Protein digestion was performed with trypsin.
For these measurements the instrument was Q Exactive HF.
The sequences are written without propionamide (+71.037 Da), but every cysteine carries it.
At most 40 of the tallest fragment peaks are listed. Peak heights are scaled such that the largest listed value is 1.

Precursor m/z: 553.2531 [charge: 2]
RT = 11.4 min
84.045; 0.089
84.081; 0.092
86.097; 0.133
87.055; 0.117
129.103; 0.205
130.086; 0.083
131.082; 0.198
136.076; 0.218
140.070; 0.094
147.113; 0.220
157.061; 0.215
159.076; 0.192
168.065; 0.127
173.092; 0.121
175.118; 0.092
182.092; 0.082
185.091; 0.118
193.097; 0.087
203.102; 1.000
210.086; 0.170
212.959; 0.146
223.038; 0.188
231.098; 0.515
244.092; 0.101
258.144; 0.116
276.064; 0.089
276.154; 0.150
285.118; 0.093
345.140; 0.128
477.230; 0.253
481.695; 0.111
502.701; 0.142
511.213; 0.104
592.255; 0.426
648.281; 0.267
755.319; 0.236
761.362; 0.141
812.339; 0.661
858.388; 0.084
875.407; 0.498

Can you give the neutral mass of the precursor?
It comes to 1104.492 Da, via (m/z − 1.00728) × 2.

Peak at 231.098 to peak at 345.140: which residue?
Spacing 114.042 -> asparagine (N), residue mass 114.043.

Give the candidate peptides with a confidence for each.
* TENLNEEEK - high, 99%

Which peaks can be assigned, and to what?
203.102 = a2, 812.339 = b7-H2O, 231.098 = b2, 875.407 = y7, 648.281 = y5, 147.113 = y1, 129.103 = y1-H2O, 276.154 = y2, 761.362 = y6, 86.097 = immonium L/I, 345.140 = b3, 87.055 = immonium N, 258.144 = y2-H2O, 244.092 = internal EN, 84.081 = immonium K-NH3, 84.045 = immonium E-H2O, 858.388 = y7-NH3, 130.086 = y1-NH3